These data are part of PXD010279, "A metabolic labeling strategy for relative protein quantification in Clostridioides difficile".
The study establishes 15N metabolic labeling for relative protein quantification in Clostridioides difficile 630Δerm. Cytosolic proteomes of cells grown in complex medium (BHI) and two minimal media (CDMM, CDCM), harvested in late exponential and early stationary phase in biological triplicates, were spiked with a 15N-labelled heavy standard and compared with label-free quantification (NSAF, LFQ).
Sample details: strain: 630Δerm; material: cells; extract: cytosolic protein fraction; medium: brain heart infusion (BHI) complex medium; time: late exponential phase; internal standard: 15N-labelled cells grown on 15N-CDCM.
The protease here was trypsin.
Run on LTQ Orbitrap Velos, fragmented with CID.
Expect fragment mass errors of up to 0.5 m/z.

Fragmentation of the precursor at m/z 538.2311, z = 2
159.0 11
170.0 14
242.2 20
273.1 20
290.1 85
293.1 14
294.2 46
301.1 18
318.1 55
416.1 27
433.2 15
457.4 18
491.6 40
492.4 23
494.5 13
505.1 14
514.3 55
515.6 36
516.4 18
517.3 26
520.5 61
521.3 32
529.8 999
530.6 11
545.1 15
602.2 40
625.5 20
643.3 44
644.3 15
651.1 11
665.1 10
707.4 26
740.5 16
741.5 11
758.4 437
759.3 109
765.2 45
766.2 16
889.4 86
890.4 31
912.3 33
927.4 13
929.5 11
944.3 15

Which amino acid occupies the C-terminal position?
Lysine [K].

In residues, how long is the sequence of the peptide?
Its length is 8 residues.

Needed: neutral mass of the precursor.
By the relation M = (m/z − 1.00728) × 2, M is 1074.448 Da.

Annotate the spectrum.
y2 +FK 294.2, y4 +GY 514.3, y5 +E 643.3, y6 +D 758.4, y7 +M 889.4, b2 +WM 318.1, b3-NH3 416.1, b5-NH3 602.2, b7-NH3 912.3, a2 290.1, y5 isotope 644.3, y6 isotope 759.3, y7 isotope 890.4

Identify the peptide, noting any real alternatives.
WMDEGYFK
Certainty: 99%
Other possibilities: nothing close

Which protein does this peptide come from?
Valine--tRNA ligase (valS, Q180A1), residues 23 to 30.

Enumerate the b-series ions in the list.
b2.

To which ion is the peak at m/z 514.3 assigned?
The peak at m/z 514.3 is y4: the last 4 residues (GYFK), charge 1+.